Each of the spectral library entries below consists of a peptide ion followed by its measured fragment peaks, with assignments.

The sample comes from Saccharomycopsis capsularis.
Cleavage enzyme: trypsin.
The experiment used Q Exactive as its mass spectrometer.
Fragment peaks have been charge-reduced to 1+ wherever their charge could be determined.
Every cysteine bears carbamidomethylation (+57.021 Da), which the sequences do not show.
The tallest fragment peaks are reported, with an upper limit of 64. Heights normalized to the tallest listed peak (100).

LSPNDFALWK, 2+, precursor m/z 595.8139
990.501;100 (y8+)
893.447;41 (y7+)
173.128;37 (a2+)
333.191;35 (y2+)
159.091;28 (imm W)
147.112;26 (y1+)
327.129;23 (internal-PND)
779.406;22 (y6+)
129.102;22 (y1-H2O+)
120.081;22 (imm F)
201.123;21 (b2+)
212.102;19 (internal-PN)
130.086;19 (y1-NH3+)
110.071;13
446.274;12 (y3+)
664.381;12 (y5+)
973.476;12 (y8-NH3+)
355.068;11
658.318;11 (internal-PNDFAL)
167.081;10 (internal-SP-H2O)
357.066;10
517.309;9 (y4+)
136.075;9
184.107;8 (internal-PN-CO)
545.231;8 (internal-PNDFA)
528.206;8
876.415;7 (y7-NH3+)
429.175;7
155.117;7
334.139;7 (internal-DFA)
448.180;6 (internal-NDFA)
175.118;6
141.102;6
170.060;6
200.139;5
125.107;5
157.097;5 (internal-SP-CO)
630.321;5
169.097;4
288.170;4
447.222;4 (internal-DFAL)
130.065;4
185.091;4 (internal-SP)
377.144;4 (internal-NDF)
132.080;4
508.724;4
115.087;4
228.134;4
225.124;3
187.086;3
186.123;3
263.101;3 (internal-DF)
183.112;3 (b2-H2O+)
561.260;3
457.171;3
287.007;3
285.009;3
286.009;3
128.107;3
316.164;3 (y2-NH3+)
199.180;3
331.175;3
315.180;3 (y2-H2O+)
167.055;3
Match confidence: 99%